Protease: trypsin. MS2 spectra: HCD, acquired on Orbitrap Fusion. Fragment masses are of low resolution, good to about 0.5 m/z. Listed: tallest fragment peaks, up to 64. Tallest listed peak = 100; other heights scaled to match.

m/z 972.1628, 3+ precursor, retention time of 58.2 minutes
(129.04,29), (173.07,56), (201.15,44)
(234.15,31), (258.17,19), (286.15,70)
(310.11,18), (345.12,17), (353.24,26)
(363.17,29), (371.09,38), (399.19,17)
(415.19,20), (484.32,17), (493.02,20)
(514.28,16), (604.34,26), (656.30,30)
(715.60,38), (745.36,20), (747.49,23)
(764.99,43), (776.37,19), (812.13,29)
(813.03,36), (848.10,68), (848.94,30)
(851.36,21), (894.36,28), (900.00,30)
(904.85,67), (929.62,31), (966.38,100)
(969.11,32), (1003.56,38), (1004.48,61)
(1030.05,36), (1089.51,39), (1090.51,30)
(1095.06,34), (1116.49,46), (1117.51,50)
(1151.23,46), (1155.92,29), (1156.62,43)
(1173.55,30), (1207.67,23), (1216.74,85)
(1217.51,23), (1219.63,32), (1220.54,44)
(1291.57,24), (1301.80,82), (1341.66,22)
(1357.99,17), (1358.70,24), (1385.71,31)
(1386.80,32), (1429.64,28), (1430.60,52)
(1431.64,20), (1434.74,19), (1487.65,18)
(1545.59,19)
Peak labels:
234.15	y2 +SK
363.17	y3 +E
604.34	y5 +KI
776.37	y7 +GD
1220.54	y11
1291.57	y12 +A
900.00	y17(2+)
1030.05	y19(2+) +FI
656.30	b6
1003.56	b9 +VTF
1116.49	b10 +I
1173.55	b11 +G
1385.71	b13 +PD
812.13	b15(2+) +TH
848.10	b16(2+) +A
904.85	b17(2+) +I
969.11	b18(2+) +Q[Deamidated]
1004.48	b19(2+) +A
1155.92	b22(2+) +MGD
1341.66	b25(2+) +KIE
345.12	y3-H2O
129.04	a1 or y1-H2O
1089.51	b21-H2O(2+) or y10-H2O
966.38	precursor-H2O(3+)
1386.80	b13+i
What it could be:
* RLAAEDVTFIGPDTHAIQ[Deamidated]AMGDKIESK (50%)
Precursor neutral mass: 2913.467 Da